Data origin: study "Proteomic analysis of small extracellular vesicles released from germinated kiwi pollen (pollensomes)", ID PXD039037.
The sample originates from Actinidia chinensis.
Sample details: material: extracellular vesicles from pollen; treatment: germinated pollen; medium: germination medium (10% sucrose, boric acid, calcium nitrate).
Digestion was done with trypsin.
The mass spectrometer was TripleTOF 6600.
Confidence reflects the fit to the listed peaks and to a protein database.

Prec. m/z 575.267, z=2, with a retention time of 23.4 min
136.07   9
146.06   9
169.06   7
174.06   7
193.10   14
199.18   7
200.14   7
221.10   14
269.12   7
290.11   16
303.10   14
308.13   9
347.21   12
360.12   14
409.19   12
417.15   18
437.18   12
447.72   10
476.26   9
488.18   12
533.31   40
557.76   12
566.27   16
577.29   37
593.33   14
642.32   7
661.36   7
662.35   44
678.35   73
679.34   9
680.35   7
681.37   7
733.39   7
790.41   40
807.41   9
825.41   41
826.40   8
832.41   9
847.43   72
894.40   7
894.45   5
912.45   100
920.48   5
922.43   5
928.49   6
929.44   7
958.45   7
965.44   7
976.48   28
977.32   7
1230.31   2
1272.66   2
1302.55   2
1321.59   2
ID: [Acetyl]-MEGGAESVATR
Confidence in the match: 90%
Modifications: acetylation on the N-terminus | Elemental formula: C45H76N14O19S | Monoisotopic mass: 1148.5132 Da | Cleavages seen: 7 of 10 | Neutral mass: 1148.519 Da | Order not shown by the fragments: S7-V8, A9-R11
Labelled peaks: 146.06 = a1, 174.06 = b1, 303.10 = b2, 347.21 = y3, 360.12 = b3, 417.15 = b4, 488.18 = b5, 533.31 = y5, 566.27 = p-H2O++, 662.35 = y6, 733.39 = y7, 790.41 = y8, 847.43 = y9, 958.45 = y10-H2O, 976.48 = y10